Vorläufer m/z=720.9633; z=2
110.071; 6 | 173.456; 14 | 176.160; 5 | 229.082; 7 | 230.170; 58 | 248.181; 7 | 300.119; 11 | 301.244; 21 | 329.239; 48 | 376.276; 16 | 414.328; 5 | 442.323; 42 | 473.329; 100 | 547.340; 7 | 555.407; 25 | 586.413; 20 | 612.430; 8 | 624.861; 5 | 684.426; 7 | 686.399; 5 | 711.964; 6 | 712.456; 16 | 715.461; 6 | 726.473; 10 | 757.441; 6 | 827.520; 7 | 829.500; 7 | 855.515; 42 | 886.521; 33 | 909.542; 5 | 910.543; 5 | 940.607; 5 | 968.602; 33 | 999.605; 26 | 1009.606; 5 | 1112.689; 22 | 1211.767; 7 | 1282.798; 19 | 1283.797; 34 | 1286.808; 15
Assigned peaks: {"230.170": "intact tag", "301.244": "a1", "329.239": "b1", "376.276": "y1", "414.328": "a2", "442.323": "b2", "473.329": "y2", "555.407": "b3", "586.413": "y3", "612.430": "b4", "711.964": "p-H2O²⁺", "712.456": "p-NH3²⁺", "715.461": "y4", "726.473": "b5", "827.520": "a6", "829.500": "y5", "855.515": "b6", "886.521": "y6", "940.607": "a7", "968.602": "b7", "999.605": "y7", "1112.689": "y8"}
Candidates: {"[+229.1629]-VILGNELPK[+229.1629]": "very high"}
Modifications: a TMT 6/10/11-plex tag on the N-terminus and a TMT 6/10/11-plex tag on K9; Elemental formula: C61[13C]8H119N13[15N]2O17; Explained intensity: 77%; Backbone bonds with an ion: 8 of 8; Source protein: Proteasome subunit beta type-9 (PSMB9, P28065); Taxon: Homo sapiens; Precursor neutral mass: 1439.912 Da; Order not fixed by the main ion series: none

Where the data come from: Source organism: Homo sapiens. Experimental condition: material: sperm from semen; clinical group: normal. Enzyme used for proteolysis: trypsin. Spectra from Orbitrap Fusion, fragmentation method HCD.